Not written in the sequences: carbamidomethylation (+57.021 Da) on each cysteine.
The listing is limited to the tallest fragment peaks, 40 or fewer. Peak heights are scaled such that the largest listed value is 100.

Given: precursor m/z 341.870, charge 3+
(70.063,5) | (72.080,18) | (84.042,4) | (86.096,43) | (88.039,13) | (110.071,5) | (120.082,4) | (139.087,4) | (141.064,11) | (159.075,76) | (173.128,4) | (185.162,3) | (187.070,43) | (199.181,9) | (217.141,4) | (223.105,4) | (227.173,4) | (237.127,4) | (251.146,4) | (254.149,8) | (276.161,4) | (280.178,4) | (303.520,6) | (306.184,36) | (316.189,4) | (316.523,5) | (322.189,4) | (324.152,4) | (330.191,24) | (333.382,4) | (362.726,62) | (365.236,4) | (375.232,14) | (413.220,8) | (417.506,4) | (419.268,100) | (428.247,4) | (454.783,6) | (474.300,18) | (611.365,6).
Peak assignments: 419.268 y_7²⁺, 159.075 a_2, 362.726 y_6²⁺, 86.096 Imm-L/I, 187.070 b_2, 306.184 y_5²⁺, 474.300 y_4, 72.080 Imm-V, 375.232 y_3, 88.039 a_1, 199.181 internal LI-CO, 611.365 y_5, 454.783 y_8²⁺, 110.071 Imm-H, 227.173 internal LI
Candidates:
1. DALIHVVTR	0.99
PTMs: none | Monoisotopic mass: 1022.5873 Da | From protein: KH domain-containing protein (L484_013579, W9QPS3) | Precursor neutral mass: 1022.588 Da | Residues whose order the peaks leave open: V7-R9

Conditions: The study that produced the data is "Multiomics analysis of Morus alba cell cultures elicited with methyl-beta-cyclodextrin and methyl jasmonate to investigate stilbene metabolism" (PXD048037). The sample under study is from Morus alba. Lyophilized cells washed, phenol protein extraction, methanol/ammonium acetate precipitation, trypsin digestion, C18 cleanup; Agilent 1290 UHPLC with AdvanceBio Peptide mapping column, 3-40% ACN gradient, 6550 iFunnel Q-TOF, Auto MS/MS top 20, label-free. Sample details: material: suspension culture cells; extract: total protein, phenol extraction, tryptic digest. The digestion used trypsin. Data were collected with CID fragmentation on 6550 iFunnel Q-TOF LC/MS.